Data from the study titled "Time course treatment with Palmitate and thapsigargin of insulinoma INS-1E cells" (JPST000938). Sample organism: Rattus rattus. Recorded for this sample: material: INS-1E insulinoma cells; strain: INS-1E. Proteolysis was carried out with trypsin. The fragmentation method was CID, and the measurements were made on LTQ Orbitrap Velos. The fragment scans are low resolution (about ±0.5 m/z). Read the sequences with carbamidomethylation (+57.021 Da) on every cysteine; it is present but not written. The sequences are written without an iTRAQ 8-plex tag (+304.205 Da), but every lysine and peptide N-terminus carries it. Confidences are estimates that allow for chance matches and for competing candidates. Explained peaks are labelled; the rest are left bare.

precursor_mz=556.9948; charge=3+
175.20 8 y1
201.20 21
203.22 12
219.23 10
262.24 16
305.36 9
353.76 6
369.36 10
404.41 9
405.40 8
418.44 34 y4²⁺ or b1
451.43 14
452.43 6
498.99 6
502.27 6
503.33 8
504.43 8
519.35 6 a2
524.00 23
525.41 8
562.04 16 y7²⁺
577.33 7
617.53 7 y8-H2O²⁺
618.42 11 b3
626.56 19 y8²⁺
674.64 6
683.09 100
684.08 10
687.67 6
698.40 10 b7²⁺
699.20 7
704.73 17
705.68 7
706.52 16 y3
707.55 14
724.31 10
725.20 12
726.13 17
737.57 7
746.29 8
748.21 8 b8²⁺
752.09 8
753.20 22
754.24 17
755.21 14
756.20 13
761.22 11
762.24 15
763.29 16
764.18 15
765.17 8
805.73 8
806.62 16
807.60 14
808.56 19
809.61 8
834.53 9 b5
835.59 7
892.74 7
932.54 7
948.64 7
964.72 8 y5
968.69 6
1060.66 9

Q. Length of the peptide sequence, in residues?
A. The peptide has 9 residues.

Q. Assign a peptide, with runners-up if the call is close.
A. LEASEEKVR (99%)

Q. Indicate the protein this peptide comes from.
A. Histidine--tRNA ligase, cytoplasmic (Hars1, Q4QQV4, Rattus norvegicus), residues 397 to 405.

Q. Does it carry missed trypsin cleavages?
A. Missed cleavages: 1; C-terminal to K7.